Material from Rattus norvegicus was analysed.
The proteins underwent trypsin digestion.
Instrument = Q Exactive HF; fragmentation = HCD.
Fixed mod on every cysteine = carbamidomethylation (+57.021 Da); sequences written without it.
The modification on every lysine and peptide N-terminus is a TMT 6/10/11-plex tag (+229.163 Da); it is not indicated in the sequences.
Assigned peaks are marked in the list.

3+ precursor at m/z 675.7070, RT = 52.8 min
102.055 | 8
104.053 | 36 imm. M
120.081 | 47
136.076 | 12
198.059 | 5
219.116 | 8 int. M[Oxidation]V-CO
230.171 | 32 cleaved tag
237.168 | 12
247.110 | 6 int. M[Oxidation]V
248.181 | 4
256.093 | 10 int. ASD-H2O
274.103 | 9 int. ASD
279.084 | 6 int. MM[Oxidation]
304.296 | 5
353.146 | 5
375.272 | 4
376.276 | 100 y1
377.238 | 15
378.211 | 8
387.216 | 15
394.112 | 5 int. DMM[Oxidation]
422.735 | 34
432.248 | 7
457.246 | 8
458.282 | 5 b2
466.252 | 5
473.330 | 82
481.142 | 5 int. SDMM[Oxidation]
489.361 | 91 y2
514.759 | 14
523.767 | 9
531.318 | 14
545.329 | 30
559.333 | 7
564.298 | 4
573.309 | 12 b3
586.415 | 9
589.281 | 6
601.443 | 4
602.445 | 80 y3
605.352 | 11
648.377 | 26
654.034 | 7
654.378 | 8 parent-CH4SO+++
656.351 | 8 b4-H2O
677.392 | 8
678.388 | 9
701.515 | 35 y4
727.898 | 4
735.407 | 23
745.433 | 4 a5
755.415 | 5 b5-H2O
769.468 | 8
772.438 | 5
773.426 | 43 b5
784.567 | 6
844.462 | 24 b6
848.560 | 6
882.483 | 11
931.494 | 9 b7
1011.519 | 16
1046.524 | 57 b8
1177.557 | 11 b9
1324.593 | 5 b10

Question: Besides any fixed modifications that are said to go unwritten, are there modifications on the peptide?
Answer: Yes, namely oxidation on M10.

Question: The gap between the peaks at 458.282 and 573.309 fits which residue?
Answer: gap=115.027; residue=aspartate (D); residue mass=115.027

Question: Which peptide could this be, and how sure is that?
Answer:
* DLDTVASDMM[Oxidation]VLLK | 95%

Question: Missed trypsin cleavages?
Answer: No missed cleavages.

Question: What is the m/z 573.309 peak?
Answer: m/z 573.309 = b3; the first 3 residues (DLD), charge 1+.

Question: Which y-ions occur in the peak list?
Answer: y1, y2, y3 and y4.

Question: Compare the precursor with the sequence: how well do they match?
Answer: Against the calculated m/z of 675.7053, the error is +2.6 ppm.